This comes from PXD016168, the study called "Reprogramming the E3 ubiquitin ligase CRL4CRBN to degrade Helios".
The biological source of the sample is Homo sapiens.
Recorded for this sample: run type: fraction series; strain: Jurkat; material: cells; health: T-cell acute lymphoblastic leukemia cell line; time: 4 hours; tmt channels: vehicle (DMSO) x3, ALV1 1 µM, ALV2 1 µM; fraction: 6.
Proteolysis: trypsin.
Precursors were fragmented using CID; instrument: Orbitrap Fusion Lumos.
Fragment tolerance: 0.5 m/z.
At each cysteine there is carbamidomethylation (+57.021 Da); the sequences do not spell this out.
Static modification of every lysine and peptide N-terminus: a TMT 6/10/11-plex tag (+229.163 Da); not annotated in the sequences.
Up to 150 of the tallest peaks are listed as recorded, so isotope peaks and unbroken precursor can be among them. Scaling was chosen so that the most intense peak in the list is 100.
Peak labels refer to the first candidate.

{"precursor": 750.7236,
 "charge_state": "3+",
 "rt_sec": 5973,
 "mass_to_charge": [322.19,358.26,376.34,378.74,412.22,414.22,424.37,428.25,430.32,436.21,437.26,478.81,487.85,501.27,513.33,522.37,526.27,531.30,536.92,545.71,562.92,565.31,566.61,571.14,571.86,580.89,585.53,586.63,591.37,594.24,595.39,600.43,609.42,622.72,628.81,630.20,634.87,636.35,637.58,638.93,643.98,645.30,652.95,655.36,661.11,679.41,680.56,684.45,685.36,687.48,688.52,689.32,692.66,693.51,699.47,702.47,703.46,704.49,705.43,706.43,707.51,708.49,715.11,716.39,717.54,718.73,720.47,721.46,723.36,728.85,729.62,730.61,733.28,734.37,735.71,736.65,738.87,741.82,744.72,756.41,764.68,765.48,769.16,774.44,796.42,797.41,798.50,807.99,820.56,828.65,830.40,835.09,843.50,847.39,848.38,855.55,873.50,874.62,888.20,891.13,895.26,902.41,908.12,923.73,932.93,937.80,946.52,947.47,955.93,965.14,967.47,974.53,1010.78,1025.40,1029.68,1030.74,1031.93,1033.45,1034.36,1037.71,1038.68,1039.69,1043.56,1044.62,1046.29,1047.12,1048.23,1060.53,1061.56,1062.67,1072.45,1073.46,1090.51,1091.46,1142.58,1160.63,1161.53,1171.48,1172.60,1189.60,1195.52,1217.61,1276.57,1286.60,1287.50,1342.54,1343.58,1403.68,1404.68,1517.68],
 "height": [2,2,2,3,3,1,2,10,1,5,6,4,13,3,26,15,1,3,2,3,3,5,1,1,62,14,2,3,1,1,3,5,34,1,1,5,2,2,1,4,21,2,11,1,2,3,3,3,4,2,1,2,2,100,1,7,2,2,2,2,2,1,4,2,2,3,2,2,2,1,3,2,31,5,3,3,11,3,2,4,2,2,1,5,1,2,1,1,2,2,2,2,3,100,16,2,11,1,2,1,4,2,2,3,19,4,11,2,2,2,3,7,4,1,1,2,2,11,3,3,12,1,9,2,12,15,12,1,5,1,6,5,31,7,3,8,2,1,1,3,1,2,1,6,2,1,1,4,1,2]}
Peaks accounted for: 322.19 = y2 +FR, 436.21 = y3 +N, 565.31 = y4 +E, 733.28 = y6 +PA, 847.39 = y7 +N, 1033.45 = y9 +SV, 1090.51 = y10 +G, 545.71 = y10^2+, 1189.60 = y11 +V, 595.39 = y11^2+, 638.93 = y12^2+ +S, 689.32 = y13^2+ +T, 738.87 = y14^2+ +V, 967.47 = y19^2+, 501.27 = b3 +SLA, 687.48 = b5 +EG, 774.44 = b6 +S, 873.50 = b7 +V, 974.53 = b8 +T, 487.85 = b8^2+, 1061.56 = b9 +S, 1160.63 = b10 +V, 580.89 = b10^2+, 609.42 = b11^2+ +G, 652.95 = b12^2+ +S, 1403.68 = b13 +V, 702.47 = b13^2+, 843.50 = b16^2+ +NPA, 1038.68 = b19^2+ +ENF, 412.22 = b2-18, 756.41 = b6-18, 1043.56 = b9-18, 1142.58 = b10-18, 571.86 = b10-18^2+, 643.98 = b12-18^2+, 693.51 = b13-18^2+, 946.52 = y8 or a8, 734.37 = y6 isotope, 848.38 = y7 isotope, 874.62 = b7 isotope, 1034.36 = y9 isotope, 1044.62 = b9-18 isotope, 1062.67 = b9 isotope, 1091.46 = y10 isotope, 1161.53 = b10 isotope, 1404.68 = b13 isotope
Plausible peptides:
1. SLAEGSVTSVGSVNPAENFR, secure, 99%
Chemical formula: C93[13C]4H157N26[15N]O34
Error: -0.0 ppm
From protein: X-ray repair cross-complementing protein 5 (XRCC5, P13010)
Organism: Homo sapiens